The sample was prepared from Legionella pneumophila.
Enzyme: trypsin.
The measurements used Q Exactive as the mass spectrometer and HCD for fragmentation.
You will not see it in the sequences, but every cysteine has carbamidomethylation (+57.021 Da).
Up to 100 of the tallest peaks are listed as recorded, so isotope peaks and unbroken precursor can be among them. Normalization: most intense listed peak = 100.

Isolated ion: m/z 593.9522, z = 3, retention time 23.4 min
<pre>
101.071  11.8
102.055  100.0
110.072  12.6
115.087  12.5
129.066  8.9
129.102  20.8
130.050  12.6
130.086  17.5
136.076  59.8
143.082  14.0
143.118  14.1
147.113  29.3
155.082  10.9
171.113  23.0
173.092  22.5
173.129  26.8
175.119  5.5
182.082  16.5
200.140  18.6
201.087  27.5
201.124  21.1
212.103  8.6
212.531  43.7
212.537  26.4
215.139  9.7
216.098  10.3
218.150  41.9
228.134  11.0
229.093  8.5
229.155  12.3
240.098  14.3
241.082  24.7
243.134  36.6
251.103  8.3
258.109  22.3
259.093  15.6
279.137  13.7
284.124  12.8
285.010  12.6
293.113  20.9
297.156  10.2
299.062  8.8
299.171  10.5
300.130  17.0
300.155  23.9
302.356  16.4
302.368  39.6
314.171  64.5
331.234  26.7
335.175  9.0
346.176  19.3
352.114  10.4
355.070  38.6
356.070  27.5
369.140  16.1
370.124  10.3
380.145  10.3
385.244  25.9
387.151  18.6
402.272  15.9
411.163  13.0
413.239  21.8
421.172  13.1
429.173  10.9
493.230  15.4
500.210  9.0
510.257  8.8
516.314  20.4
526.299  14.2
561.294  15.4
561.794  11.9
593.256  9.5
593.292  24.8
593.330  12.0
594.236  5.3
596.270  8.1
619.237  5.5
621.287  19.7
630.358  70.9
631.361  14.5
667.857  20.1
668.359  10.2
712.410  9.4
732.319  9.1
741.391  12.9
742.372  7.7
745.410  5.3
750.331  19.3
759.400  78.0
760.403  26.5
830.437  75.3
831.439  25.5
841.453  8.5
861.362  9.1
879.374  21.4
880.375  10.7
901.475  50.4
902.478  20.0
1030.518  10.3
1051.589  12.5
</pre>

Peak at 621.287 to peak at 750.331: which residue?
Between the peaks lies a gap of 129.044, matching glutamate (E), for which the residue mass is 129.043.

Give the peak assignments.
147.11: y1; 218.15: y2; 331.23: y3; 402.27: y4; 516.31: y5; 630.36: y6; 759.40: y7; 830.44: y8; 901.48: y9; 1030.52: y10; 201.12: b2; 493.23: b4; 621.29: b5; 750.33: b6; 879.37: b7; 129.10: y1-H2O; 130.09: y1-NH3; 200.14: y2-H2O; 385.24: y4-NH3; 741.39: y7-H2O; 742.37: y7-NH3; 346.18: b3-H2O; 732.32: b6-H2O; 861.36: b7-H2O; 173.13: a2; 593.29: a5; 299.17: internal NAL; 300.13: internal NNA; 369.14: internal EQE-H2O; 380.15: internal SYE; 387.15: internal EQE; 421.17: internal YEQ; 429.17: internal AENN; 101.07: imm. Q; 102.06: imm. E; 136.08: imm. Y; 631.36: y6 isotope; 760.40: y7 isotope; 831.44: y8 isotope; 880.38: b7 isotope; 902.48: y9 isotope

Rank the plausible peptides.
LSYEQEEAAENNALAK
Estimated probability: 99%

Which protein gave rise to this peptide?
Lpg0634 family Dot/Icm T4SS effector (O6C86_12840, A0AAP8XS98), residues 166 to 181 (shared; other genes: 2).

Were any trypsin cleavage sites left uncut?
Zero missed sites.